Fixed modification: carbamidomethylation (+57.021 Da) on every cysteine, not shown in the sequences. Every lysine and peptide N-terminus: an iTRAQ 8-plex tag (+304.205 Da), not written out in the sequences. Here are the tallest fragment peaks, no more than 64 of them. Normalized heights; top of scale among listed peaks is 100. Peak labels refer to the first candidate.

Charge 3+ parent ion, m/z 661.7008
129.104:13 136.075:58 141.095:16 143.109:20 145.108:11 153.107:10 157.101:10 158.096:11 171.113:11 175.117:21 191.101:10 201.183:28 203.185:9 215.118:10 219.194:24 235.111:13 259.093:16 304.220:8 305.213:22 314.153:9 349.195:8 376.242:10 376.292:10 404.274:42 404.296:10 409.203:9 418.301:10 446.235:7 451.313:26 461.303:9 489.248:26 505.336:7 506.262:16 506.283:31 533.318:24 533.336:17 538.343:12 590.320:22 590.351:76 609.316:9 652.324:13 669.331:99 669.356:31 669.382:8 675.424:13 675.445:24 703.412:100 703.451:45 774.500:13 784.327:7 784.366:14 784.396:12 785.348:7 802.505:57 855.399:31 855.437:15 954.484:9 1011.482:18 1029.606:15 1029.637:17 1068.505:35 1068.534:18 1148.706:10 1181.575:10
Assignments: b4 at 703.412, y5 at 669.331, b3 at 590.351, imm(Y) at 136.075, b5 at 802.505, b1 at 404.274, y10 at 1068.505, y7 at 855.399, y4-NH3 at 489.248, b2 at 533.318, whole tag at 305.213, y1 at 175.117, y9 at 1011.482, b8 at 1029.637, y4 at 506.262, y6 at 784.366, a5 at 774.500, int(GL) at 171.113, y11 at 1181.575, a1 at 376.292, y8 at 954.484, a2 at 505.336
Putative peptide: VEGLVLGGVADYPSFR
Probability correct: 0.99
Calculated mass: 1982.0780 Da | Precursor error: +1.3 ppm | Cleavages seen: 13 of 15

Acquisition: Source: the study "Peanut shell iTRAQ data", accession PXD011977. Taxon: Arachis hypogaea. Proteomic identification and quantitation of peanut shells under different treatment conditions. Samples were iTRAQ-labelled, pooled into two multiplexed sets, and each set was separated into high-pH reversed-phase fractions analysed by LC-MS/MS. Sample conditions: run type: fraction series; material: shell; extract: high-pH reversed-phase peptide fraction; itraq channels: mixed treatment conditions. Peptides were produced with trypsin as the protease. Analysis was carried out on TripleTOF 5600.